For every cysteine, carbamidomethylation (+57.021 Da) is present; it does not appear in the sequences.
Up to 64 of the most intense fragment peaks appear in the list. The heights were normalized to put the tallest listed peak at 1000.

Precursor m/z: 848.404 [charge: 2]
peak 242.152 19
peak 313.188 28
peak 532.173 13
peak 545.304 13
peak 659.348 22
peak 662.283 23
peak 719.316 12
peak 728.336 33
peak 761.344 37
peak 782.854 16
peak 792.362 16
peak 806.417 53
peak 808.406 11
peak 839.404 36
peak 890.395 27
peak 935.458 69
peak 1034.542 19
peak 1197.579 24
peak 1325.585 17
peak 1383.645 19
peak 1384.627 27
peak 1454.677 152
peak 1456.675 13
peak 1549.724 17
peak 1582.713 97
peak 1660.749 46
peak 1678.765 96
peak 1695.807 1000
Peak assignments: [(545.30, "y5"), (659.35, "y6"), (806.42, "y7"), (935.46, "y8"), (1034.54, "y9"), (1197.58, "y10"), (1383.65, "y12"), (1454.68, "y13"), (1582.71, "y14"), (242.15, "b2"), (313.19, "b3"), (662.28, "b6"), (761.34, "b7"), (890.40, "b8"), (1549.72, "b14"), (719.32, "y13-NH3²⁺"), (782.85, "y14-H2O²⁺"), (839.40, "prec-H2O²⁺"), (1695.81, "prec")]
Assignment: IQAGEM(diox)VEFNNGNIK
P(correct): 90%
Lower-ranked matches: none
Monoisotopic mass: 1694.7934 Da | Explained intensity: 86% | Bond coverage: 10 of 14 | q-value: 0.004 | From protein: ATP synthase subunit alpha (atp1, A0A222AK68) | Residues: 44-58 | Taxon: Phytophthora nicotianae | Order not fixed by the main ion series: G4-E5, N11-I14

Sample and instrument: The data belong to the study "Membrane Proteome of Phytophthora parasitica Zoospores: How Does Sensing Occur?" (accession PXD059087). The sample was taken from Phytophthora nicotianae. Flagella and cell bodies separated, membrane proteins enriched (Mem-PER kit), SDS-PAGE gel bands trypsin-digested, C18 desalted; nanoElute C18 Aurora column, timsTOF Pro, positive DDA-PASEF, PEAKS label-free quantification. Digestion enzyme: trypsin. Measurements were performed with timsTOF Pro as the instrument.